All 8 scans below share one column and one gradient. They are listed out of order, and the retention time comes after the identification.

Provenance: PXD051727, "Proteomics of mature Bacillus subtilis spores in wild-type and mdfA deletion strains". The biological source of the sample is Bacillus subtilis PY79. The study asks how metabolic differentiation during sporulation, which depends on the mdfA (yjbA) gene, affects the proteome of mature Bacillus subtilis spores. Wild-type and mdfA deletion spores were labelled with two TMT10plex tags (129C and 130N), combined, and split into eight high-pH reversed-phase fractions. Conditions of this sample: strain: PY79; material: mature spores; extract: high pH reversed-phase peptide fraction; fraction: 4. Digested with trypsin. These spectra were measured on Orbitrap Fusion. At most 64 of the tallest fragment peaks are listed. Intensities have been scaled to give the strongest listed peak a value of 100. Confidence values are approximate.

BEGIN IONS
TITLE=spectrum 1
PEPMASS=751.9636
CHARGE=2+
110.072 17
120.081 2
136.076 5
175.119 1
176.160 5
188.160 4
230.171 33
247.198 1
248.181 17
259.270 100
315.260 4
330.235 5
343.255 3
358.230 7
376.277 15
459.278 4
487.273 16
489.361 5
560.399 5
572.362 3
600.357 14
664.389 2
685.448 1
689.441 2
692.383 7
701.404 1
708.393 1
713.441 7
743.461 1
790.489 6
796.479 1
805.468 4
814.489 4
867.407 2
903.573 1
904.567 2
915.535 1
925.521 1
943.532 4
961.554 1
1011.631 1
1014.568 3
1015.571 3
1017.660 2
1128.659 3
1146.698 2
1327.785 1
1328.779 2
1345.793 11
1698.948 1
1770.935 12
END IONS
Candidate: (+229.16)-QELITEALK(+229.16)
Confidence in the match: firm
Fragment annotation: 230.171: whole tag; 330.235: a1; 358.230: b1; 376.277: y1; 459.278: a2; 487.273: b2; 489.361: y2; 560.399: y3; 572.362: a3; 600.357: b3; 685.448: a4; 689.441: y4; 713.441: b4; 790.489: y5; 796.479: b5-H2O; 814.489: b5; 903.573: y6; 915.535: a6; 925.521: b6-H2O; 943.532: b6; 1014.568: b7; 1015.571: b7 13C
tR = 64.9 min

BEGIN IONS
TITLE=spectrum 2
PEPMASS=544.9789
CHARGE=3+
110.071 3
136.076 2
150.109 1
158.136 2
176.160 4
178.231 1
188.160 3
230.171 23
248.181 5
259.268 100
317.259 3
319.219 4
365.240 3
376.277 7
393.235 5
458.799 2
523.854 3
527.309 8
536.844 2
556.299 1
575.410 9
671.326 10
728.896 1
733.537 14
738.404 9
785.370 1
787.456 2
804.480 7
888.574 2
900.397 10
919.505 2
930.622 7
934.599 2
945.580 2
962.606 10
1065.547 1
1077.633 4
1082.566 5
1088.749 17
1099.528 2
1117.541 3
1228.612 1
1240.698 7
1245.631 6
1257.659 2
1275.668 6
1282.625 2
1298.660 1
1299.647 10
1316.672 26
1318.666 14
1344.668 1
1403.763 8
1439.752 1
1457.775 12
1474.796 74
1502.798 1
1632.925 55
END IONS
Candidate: (+229.16)-YYDNDK(+229.16)K(+229.16)
Confidence in the match: firm
Fragment annotation: 136.076: imm. Y; 230.171: whole tag; 365.240: a1; 376.277: y1; 393.235: b1; 556.299: b2; 671.326: b3; 733.537: y2; 785.370: b4; 900.397: b5; 945.580: y4-NH3; 962.606: y4; 1077.633: y5; 1240.698: y6; 1257.659: b6; 1632.925: parent
tR = 28.1 min

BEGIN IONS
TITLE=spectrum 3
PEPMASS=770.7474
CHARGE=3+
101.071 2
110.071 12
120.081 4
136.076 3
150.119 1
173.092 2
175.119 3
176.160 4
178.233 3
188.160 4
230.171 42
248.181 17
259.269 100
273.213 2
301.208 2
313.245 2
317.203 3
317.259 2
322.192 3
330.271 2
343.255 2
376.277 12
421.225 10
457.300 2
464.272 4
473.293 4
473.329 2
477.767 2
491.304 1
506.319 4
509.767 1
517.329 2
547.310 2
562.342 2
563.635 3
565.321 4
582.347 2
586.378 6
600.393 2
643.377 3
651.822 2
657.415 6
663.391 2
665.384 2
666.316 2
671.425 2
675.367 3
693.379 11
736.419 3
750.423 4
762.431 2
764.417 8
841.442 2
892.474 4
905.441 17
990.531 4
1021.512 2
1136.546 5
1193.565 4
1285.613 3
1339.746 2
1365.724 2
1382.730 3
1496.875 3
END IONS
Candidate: (+229.16)-LYHM(+15.99)DLIGGDTVSTADK(+229.16)
Confidence in the match: good
Fragment annotation: 110.071: imm. H; 136.076: imm. Y; 230.171: whole tag; 322.192: b3(2+); 343.255: b1; 376.277: y1; 473.293: y2-H2O; 491.304: y2; 506.319: b2; 509.767: b6(2+); 562.342: y3; 643.377: b3; 663.391: y4; 750.423: y5; 841.442: b5-CH4SO; 905.441: b5
tR = 54.6 min

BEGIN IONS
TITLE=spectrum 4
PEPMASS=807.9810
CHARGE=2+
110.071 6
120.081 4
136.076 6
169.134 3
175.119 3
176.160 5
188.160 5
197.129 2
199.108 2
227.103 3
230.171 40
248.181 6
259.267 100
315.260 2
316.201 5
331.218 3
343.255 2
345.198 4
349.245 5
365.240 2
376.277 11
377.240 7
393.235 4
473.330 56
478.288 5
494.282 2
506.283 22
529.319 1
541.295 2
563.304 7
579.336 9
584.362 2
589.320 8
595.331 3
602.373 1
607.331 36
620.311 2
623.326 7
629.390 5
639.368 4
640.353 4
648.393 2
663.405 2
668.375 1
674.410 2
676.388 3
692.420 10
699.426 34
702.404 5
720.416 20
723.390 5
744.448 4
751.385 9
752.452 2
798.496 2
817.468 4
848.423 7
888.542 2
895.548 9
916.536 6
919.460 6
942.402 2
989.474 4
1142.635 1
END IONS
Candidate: (+229.16)-FETIPVPEPK(+229.16)
Confidence in the match: firm
Fragment annotation: 120.081: imm. F; 169.134: int. PV-CO; 197.129: int. PV; 199.108: int. PE-CO; 227.103: int. PE; 230.171: whole tag; 349.245: a1; 376.277: y1; 377.240: b1; 473.330: y2; 478.288: a2; 506.283: b2; 579.336: a3; 584.362: y3-H2O; 589.320: b3-H2O; 602.373: y3; 607.331: b3; 692.420: a4; 699.426: y4; 702.404: b4-H2O; 720.416: b4; 798.496: y5; 817.468: b5; 888.542: a6; 895.548: y6; 916.536: b6; 1142.635: b8
tR = 68.8 min

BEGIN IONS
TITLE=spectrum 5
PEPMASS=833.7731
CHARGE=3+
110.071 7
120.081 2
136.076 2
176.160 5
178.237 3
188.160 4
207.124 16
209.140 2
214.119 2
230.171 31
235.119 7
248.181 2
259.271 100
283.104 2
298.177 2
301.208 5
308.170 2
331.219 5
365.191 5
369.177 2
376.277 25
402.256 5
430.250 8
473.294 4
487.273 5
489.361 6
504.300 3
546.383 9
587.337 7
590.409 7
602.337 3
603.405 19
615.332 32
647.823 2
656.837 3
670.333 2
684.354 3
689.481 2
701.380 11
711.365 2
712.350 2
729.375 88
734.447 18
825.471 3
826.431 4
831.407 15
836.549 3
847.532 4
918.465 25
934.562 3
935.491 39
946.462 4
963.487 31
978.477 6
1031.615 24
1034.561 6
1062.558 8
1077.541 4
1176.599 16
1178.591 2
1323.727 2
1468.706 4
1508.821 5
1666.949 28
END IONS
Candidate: (+229.16)-AEGQNPHVNYEPSIMGGLK(+229.16)
Confidence in the match: firm
Fragment annotation: 110.071: imm. H; 136.076: imm. Y; 207.124: int. PH-CO; 214.119: int. VN; 230.171: whole tag; 235.119: int. PH; 298.177: int. PSI; 301.208: b1; 376.277: y1; 402.256: a2; 430.250: b2; 487.273: b3; 489.361: y2; 546.383: y3; 587.337: a4; 603.405: y4; 615.332: b4; 670.333: b10(2+); 701.380: a5; 711.365: b5-H2O; 712.350: b5-NH3; 729.375: b5; 734.447: y5; 826.431: b6; 847.532: y6; 934.562: y7; 935.491: a7; 946.462: b7-NH3; 963.487: b7; 1031.615: y8; 1034.561: a8; 1062.558: b8; 1176.599: b9; 1323.727: y10; 1468.706: b11
tR = 58.1 min

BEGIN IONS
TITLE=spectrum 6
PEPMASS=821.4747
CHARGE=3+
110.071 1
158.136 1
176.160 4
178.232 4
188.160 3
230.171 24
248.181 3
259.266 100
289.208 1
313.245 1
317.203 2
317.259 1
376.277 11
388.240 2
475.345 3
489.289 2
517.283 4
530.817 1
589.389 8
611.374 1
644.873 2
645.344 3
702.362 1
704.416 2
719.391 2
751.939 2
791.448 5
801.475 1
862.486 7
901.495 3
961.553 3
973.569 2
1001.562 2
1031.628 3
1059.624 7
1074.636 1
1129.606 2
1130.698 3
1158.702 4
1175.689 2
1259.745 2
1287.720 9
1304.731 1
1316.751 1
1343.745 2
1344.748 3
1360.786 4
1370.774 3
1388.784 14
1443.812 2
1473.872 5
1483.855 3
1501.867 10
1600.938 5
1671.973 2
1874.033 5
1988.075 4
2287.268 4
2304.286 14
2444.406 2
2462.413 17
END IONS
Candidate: (+229.16)-SAEQGK(+229.16)VETLVASDNVK(+229.16)
Confidence in the match: firm
Fragment annotation: 230.171: whole tag; 289.208: a1; 317.203: b1; 376.277: y1; 388.240: b2; 475.345: y2; 489.289: a3; 517.283: b3; 589.389: y3; 645.344: b4; 702.362: b5; 704.416: y4; 791.448: y5; 862.486: y6; 961.553: y7; 973.569: y14(2+); 1031.628: a6; 1059.624: b6; 1074.636: y8; 1130.698: a7; 1158.702: b7; 1175.689: y9; 1304.731: y10; 1360.786: a9; 1370.774: b9-H2O; 1388.784: b9; 1473.872: a10; 1483.855: b10-H2O; 1501.867: b10; 1600.938: b11; 1671.973: b12; 1874.033: b14; 1988.075: b15; 2462.413: parent
tR = 53.6 min

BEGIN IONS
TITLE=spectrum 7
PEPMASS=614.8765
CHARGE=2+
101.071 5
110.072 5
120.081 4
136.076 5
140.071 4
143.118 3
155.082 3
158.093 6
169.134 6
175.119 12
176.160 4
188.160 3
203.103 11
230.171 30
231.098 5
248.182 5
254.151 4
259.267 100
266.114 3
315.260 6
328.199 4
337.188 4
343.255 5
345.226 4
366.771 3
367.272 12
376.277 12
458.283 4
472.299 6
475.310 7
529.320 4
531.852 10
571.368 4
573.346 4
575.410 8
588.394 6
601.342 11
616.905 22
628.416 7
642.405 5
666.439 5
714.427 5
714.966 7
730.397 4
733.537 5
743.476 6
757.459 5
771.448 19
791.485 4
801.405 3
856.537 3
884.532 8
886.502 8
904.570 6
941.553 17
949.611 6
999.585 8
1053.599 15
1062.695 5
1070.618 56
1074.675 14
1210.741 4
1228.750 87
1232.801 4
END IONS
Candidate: (+229.16)-LEELGLGLR
Confidence in the match: firm
Fragment annotation: 158.093: y1-NH3; 175.119: y1; 230.171: whole tag; 315.260: a1; 328.199: y3-NH3; 343.255: b1; 345.226: y3; 472.299: b2; 573.346: a3; 601.342: b3; 628.416: y6; 714.427: b4; 757.459: y7; 771.448: b5; 856.537: a6; 884.532: b6; 886.502: y8; 941.553: b7; 1228.750: parent
tR = 71.7 min

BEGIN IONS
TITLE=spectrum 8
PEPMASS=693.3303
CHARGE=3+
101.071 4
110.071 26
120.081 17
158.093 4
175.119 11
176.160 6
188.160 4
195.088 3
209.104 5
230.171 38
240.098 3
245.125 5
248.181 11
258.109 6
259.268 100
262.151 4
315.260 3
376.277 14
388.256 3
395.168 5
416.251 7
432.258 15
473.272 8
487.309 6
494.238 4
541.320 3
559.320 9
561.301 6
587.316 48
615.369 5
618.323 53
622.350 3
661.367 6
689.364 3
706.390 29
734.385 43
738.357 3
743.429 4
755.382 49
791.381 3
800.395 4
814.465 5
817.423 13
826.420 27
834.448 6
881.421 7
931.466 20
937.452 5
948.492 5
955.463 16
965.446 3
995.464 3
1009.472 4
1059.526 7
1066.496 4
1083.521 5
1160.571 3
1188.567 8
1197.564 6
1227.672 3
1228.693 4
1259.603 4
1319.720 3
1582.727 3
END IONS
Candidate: (+229.16)-WGNFM(+15.99)NQEAHGEAVSR
Confidence in the match: firm
Fragment annotation: 101.071: imm. Q; 110.071: imm. H; 120.081: imm. F; 158.093: y1-NH3; 175.119: y1; 195.088: int. HG; 209.104: int. AH; 230.171: whole tag; 240.098: int. QE-H2O; 245.125: y2-NH3; 258.109: int. QE; 262.151: y2; 388.256: a1; 395.168: int. EAHG; 416.251: b1; 432.258: y4; 473.272: b2; 559.320: a3; 561.301: y5; 587.316: b3; 618.323: y6; 706.390: a4; 734.385: b4; 738.357: y7-NH3; 755.382: y7; 817.423: b5-CH4SO; 826.420: y8; 881.421: b5; 931.466: b6-CH4SO; 937.452: y9-H2O; 955.463: y9; 995.464: b6; 1059.526: b7-CH4SO; 1066.496: y10-NH3; 1083.521: y10; 1188.567: b8-CH4SO; 1197.564: y11; 1259.603: b9-CH4SO; 1582.727: b12-CH4SO
tR = 39.6 min